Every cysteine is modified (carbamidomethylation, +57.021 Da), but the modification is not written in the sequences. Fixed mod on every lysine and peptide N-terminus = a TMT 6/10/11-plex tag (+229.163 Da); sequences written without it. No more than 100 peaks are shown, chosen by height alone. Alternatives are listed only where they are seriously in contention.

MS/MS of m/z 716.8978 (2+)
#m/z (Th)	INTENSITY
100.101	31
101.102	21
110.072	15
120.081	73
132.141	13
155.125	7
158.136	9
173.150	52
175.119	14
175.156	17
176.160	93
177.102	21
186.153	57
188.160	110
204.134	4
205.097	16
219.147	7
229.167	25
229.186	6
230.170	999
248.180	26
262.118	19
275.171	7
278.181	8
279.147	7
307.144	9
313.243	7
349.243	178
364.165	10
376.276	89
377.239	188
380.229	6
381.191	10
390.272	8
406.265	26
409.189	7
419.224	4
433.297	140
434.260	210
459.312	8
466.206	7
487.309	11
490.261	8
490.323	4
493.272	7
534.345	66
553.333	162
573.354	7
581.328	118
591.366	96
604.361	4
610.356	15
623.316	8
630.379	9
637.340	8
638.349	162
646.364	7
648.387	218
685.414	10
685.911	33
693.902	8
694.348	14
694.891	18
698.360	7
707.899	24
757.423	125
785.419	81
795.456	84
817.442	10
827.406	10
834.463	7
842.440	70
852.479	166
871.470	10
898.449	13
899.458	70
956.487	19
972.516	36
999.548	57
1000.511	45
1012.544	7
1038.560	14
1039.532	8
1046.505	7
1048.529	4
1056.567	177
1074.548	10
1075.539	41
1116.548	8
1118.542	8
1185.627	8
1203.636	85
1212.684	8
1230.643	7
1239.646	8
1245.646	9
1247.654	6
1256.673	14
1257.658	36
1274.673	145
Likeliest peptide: FGFGFGGTGK
Confidence: strong
PTMs: only the fixed ones; Precursor error: -7.4 ppm; Share of listed intensity explained: 76%; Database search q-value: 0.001
Labelled peaks: 376.276 y1 | 433.297 y2 | 534.345 y3 | 591.366 y4 | 648.387 y5 | 795.456 y6 | 852.479 y7 | 999.548 y8 | 1056.567 y9 | 377.239 b1 | 434.260 b2 | 581.328 b3 | 638.349 b4 | 785.419 b5 | 842.440 b6 | 899.458 b7 | 1000.511 b8 | 573.354 y4-H2O | 630.379 y5-H2O | 834.463 y7-H2O | 1038.560 y9-H2O | 349.243 a1 | 406.265 a2 | 553.333 a3 | 610.356 a4 | 757.423 a5 | 871.470 a7 | 972.516 a8 | 707.899 precursor-H2O(2+) | 177.102 int. GF-CO | 205.097 int. GF | 262.118 int. GFG | 409.189 int. GFGF | 120.081 imm F | 230.170 intact tag

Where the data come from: Sample species: Homo sapiens. The sample: material: secretome (cell culture supernatant). Proteins were subjected to digestion with trypsin. Data acquired on Q Exactive.